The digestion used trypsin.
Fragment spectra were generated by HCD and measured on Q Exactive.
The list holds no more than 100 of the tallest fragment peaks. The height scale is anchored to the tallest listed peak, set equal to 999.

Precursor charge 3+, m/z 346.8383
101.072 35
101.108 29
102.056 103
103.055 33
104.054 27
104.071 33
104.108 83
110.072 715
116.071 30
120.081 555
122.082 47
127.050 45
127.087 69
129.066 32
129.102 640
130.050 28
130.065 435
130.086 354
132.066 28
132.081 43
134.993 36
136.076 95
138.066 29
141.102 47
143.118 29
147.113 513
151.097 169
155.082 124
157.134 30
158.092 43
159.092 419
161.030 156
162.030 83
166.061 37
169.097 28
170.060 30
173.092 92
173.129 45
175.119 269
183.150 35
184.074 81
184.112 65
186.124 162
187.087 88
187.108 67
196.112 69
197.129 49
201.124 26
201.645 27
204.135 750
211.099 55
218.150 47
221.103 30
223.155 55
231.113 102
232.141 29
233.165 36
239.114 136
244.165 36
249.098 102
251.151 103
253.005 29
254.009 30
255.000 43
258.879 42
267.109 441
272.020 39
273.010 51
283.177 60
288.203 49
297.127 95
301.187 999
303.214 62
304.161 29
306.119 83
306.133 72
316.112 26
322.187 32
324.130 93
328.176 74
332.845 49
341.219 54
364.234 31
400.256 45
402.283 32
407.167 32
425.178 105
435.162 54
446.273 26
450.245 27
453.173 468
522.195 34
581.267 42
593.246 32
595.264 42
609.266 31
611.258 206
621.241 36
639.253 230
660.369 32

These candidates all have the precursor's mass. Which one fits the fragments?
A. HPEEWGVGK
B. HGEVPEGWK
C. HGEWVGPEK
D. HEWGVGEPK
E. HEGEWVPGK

Choice E (HEGEWVPGK).

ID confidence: almost certain, 99%
Peak identities: 101.108 imm(K), 102.056 imm(E), 110.072 imm(H), 127.087 PG-28 internal, 129.102 y(1)-18, 130.086 y(1)-17, 147.113 y(1), 151.097 y(3)(2+), 155.082 PG internal, 159.092 imm(W), 186.124 y(2)-18, 187.108 y(2)-17, 197.129 VP internal, 204.135 y(2), 239.114 a(2), 249.098 b(2)-18, 267.109 b(2), 283.177 y(3)-18, 301.187 y(3), 306.119 b(3)-18, 316.112 EGE internal, 324.130 b(3), 400.256 y(4), 425.178 a(4), 435.162 b(4)-18, 453.173 b(4), 611.258 a(5), 621.241 b(5)-18, 639.253 b(5)